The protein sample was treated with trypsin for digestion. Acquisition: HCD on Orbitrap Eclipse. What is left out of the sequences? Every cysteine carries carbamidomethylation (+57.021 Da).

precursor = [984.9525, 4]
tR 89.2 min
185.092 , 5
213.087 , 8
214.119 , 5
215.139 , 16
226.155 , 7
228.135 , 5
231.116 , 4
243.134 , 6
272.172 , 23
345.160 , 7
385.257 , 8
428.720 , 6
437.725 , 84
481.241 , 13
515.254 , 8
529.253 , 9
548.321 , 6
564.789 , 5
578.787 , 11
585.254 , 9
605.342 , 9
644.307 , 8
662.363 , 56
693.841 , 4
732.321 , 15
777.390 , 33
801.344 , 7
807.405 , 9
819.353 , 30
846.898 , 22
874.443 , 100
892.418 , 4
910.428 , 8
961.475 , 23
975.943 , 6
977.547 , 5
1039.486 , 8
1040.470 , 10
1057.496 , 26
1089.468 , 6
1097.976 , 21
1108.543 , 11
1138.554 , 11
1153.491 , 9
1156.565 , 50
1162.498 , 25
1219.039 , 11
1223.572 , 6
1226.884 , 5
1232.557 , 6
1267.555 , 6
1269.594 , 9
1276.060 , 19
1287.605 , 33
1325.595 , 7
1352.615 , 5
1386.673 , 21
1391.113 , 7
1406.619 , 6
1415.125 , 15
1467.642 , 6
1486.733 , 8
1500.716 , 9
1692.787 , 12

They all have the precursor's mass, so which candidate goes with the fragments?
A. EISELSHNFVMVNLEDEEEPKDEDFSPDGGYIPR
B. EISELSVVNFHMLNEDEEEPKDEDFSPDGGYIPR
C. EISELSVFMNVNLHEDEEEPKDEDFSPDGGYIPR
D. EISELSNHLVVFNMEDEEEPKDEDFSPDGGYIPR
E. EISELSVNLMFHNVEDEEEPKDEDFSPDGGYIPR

A, that is, EISELSHNFVMVNLEDEEEPKDEDFSPDGGYIPR.

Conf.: 99%
Peak assignments: 185.092 (SP internal); 213.087 (PD internal); 214.119 (VN internal); 215.139 (a2); 226.155 (PK internal); 228.135 (NL internal); 231.116 (VM internal); 243.134 (b2); 272.172 (y2); 345.160 (MVN internal); 385.257 (y3); 428.720 (y8-H2O(2+)); 437.725 (y8(2+)); 481.241 (y9(2+)); 529.253 (b9(2+)); 548.321 (y4); 578.787 (b10(2+)); 585.254 (PKDED internal); 605.342 (y5); 644.307 (b11(2+)); 662.363 (y6); 693.841 (b12(2+)); 732.321 (y19(3+)); 777.390 (y7); 807.405 (b14(2+)); 846.898 (y15(2+)); 874.443 (y8); 892.418 (b8-H2O); 910.428 (b8); 961.475 (y9); 975.943 (y17(2+)); 1039.486 (b9-H2O); 1040.470 (y18(2+)); 1057.496 (b9); 1089.468 (y19-NH3(2+)); 1097.976 (y19(2+)); 1108.543 (y10); 1138.554 (b10-H2O); 1153.491 (y20-H2O(2+)); 1156.565 (b10); 1162.498 (y20(2+)); 1219.039 (y21(2+)); 1223.572 (y11); 1267.555 (y22-NH3(2+)); 1269.594 (b11-H2O); 1276.060 (y22(2+)); 1287.605 (b11); 1325.595 (y23(2+)); 1352.615 (y12); 1386.673 (b12); 1391.113 (y24(2+)); 1406.619 (b24-NH3(2+)); 1415.125 (b24(2+)); 1467.642 (y13); 1500.716 (b13); 1692.787 (y15)